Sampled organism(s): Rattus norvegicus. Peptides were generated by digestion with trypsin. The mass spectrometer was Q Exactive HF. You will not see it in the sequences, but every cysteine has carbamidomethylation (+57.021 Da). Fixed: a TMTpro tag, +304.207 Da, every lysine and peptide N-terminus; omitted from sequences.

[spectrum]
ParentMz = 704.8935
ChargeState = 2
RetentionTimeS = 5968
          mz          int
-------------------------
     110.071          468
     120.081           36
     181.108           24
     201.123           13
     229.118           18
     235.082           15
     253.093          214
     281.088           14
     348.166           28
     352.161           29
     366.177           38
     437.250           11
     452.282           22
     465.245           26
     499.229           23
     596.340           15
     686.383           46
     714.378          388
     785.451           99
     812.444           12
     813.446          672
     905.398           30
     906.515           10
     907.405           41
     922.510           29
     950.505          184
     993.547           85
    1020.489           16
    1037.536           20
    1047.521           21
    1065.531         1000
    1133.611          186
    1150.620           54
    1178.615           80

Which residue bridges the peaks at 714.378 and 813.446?
Spacing 99.068 -> valine (V), residue mass 99.068.

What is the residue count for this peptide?
9 residues long.

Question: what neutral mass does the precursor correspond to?
Using (m/z − 1.00728) × 2, the mass is 1407.772 Da.

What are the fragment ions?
[(110.07, "H immonium"), (120.08, "F immonium"), (201.12, "DL-CO internal"), (229.12, "DL internal"), (253.09, "HD internal"), (352.16, "VHD internal"), (366.18, "HDL internal"), (452.28, "b1"), (465.25, "VHDL internal"), (499.23, "DFVH internal"), (596.34, "y5"), (686.38, "a3"), (714.38, "b3"), (785.45, "a4"), (813.45, "b4"), (922.51, "a5"), (950.51, "b5"), (1037.54, "a6"), (1047.52, "b6-H2O"), (1065.53, "b6"), (1150.62, "a7"), (1178.62, "b7")]

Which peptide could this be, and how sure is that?
FDFVHDLVL, 99%